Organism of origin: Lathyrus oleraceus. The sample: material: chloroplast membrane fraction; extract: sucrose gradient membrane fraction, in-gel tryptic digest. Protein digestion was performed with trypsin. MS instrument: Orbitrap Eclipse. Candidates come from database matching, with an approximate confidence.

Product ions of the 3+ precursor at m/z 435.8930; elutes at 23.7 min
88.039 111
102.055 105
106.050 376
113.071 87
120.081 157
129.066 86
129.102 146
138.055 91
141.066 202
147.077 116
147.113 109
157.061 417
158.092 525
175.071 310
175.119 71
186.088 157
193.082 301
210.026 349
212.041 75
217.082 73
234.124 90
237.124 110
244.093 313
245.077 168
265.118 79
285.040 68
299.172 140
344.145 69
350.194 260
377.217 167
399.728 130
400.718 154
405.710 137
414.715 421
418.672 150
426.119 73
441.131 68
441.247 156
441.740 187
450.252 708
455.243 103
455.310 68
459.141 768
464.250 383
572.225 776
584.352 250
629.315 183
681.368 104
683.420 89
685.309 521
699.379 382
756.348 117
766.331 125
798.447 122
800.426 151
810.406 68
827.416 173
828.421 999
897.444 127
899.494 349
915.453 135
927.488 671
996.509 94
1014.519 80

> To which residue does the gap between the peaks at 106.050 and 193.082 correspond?
Peak-to-peak difference 87.032; matches serine (S), residue mass 87.032.

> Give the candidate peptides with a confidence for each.
RKGLEDEVVSSS - almost certain, 98%

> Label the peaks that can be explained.
106.050: y1, 193.082: y2, 455.310: b4, 584.352: b5, 699.379: b6, 350.194: b6²⁺, 828.421: b7, 414.715: b7²⁺, 927.488: b8, 464.250: b8²⁺, 88.039: y1-H2O, 175.071: y2-H2O, 681.368: b6-H2O, 810.406: b7-H2O, 405.710: b7-H2O²⁺, 455.243: b8-H2O²⁺, 800.426: a7, 899.494: a8, 344.145: internal DEV, 102.055: immonium E

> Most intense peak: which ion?
That's b7 at m/z 828.421, in other words the first 7 residues (RKGLEDE), charge 1+.

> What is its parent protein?
Protein MITOFERRINLIKE 1 (KIW84_012746, A0A9D5BIA6, Pisum sativum), residues 365 to 376.

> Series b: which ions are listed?
b4, b5, b6, b7 and b8.